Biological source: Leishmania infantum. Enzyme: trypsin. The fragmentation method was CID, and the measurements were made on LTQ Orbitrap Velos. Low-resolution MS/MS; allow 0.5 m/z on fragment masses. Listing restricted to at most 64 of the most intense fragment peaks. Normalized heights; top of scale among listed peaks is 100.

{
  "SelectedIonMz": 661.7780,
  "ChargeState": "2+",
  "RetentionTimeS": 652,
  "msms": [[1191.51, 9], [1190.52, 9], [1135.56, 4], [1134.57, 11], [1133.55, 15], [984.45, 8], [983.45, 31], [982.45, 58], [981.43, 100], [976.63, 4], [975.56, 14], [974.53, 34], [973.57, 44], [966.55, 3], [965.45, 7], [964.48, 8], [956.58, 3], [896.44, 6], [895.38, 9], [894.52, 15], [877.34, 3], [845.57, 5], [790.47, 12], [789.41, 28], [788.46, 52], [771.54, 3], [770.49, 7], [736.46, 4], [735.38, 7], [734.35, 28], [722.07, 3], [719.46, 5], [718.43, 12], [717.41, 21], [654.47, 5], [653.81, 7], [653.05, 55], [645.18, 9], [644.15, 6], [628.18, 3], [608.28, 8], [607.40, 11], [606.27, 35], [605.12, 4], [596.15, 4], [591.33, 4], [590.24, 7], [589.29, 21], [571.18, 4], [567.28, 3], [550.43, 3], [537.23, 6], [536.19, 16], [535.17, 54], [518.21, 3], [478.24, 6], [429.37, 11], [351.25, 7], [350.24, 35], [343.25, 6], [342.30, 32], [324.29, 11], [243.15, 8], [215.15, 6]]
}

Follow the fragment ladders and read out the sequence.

For precursor m/z 661.7780 and charge 2+: neutral mass 1321.541 Da.

y series, reading in from the C-terminus, initial value water plus a proton (19.018):
y ion 350.24: +331.22 = residues left unassigned
y ion 478.24: +128.00 = K/Q
y ion 535.17: +56.93 = G
y ion 606.27: +71.10 = A
y ion 734.35: +128.08 = K/Q
y ion 894.52: +160.17 = C(+57.02)
y ion 981.43: +86.91 = S
Whole peptide (MH+) minus the last y ion: 341.12 = residues left unassigned

Series: b; read from: N-terminus; start: a proton (1.007):
b2 243.15: +242.14 = possibly E + L/I, or K/Q + N
b3 342.30: +99.15 = V
b4 429.37: +87.07 = S
b6 717.41: +288.04 = possibly C(+57.02) + K/Q
b7 788.46: +71.05 = A
b8 845.57: +57.11 = G
b9 973.57: +128.00 = K/Q
b10 1133.55: +159.98 = C(+57.02)
b11 1190.52: +56.97 = G
Beyond the last b ion, up to the whole peptide (MH+, less water): 114.02 = N

So far the sequence reads [242.14]VSC(cam)(K/Q)AG(K/Q)C(cam)GN, with masses in place of the unread parts.

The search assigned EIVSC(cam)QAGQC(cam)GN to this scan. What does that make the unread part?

242.14: EI, 242.127 by calculation
Peptide mass: 1321.539 Da (calculated).

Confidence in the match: 99%
Fragment ions:
215.15,a2
243.15,b2
324.29,b3-H2O
342.30,b3
350.24,y3
351.25,y3 isotope
429.37,b4
478.24,y4
518.21,y5-NH3
535.17,y5
536.19,y5 isotope
589.29,b5 or y6-NH3
606.27,y6
607.40,y6 isotope
653.05,precursor-H2O++
717.41,b6
718.43,b6 isotope
734.35,y7
735.38,y7 isotope
770.49,b7-H2O
788.46,b7
789.41,b7 isotope
845.57,b8
877.34,y8-NH3
894.52,y8
895.38,y8 isotope
956.58,b9-NH3
964.48,y9-NH3
973.57,b9
974.53,b9 isotope
981.43,y9
982.45,y9 isotope
1133.55,b10
1134.57,b10 isotope
1190.52,b11